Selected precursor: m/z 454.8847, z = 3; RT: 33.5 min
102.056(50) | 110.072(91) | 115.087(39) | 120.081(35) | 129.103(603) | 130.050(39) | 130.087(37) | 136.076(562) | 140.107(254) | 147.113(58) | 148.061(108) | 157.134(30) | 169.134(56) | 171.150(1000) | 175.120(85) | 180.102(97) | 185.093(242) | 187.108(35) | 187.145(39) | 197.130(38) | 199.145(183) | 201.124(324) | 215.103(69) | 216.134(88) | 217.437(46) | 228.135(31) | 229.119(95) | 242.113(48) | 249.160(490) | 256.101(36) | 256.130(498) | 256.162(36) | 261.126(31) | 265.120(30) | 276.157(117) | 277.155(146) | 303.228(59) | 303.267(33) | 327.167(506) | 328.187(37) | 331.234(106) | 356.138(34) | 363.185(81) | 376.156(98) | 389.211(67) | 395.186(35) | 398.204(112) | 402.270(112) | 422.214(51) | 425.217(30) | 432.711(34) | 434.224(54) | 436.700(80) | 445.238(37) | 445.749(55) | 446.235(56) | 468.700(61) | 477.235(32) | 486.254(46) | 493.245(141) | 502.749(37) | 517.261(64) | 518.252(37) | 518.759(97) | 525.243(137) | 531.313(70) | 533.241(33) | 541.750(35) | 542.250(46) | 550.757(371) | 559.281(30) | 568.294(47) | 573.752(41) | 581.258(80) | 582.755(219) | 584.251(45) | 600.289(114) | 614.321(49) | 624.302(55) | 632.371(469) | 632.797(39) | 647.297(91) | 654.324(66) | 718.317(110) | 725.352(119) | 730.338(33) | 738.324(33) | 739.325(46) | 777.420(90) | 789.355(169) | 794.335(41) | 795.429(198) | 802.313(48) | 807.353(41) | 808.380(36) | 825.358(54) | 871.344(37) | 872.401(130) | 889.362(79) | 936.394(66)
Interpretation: VVDLM(+15.99)AHM(+15.99)ASKE (0.99)
Explained intensity: 32%; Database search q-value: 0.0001; Protein: Glyceraldehyde-3-phosphate dehydrogenase (GAPDH, P04406); Protein's organism: Homo sapiens; Neutral mass: 1361.632 Da; Order taken from the database: none
Peaks accounted for: y1 at 148.061, y2 at 276.157, y3 at 363.185, y4 at 434.224, y5 at 581.258, y6 at 718.317, y7 at 789.355, y7++ at 395.186, y8 at 936.394, y8++ at 468.700, y9++ at 525.243, y10++ at 582.755, b2 at 199.145, y1-H2O at 130.050, y5-CH4SO at 517.261, y6-CH4SO at 654.324, y8-CH4SO at 872.401, y8-CH4SO++ at 436.700, y9-CH4SO++ at 493.245, y10-CH4SO++ at 550.757, y10-H2O++ at 573.752, a2 at 171.150, int VDL at 328.187, int M(+15.99)AH at 356.138, int DLM(+15.99) at 376.156, imm(E) at 102.056, imm(H) at 110.072

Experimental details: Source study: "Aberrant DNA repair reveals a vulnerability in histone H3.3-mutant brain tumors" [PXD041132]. Material from Homo sapiens was analysed. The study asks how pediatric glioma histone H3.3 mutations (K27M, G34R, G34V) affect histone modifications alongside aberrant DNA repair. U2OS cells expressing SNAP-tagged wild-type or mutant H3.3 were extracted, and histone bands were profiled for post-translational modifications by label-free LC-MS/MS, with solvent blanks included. Proteolysis: trypsin. Instrument = Q Exactive HF; fragmentation = HCD.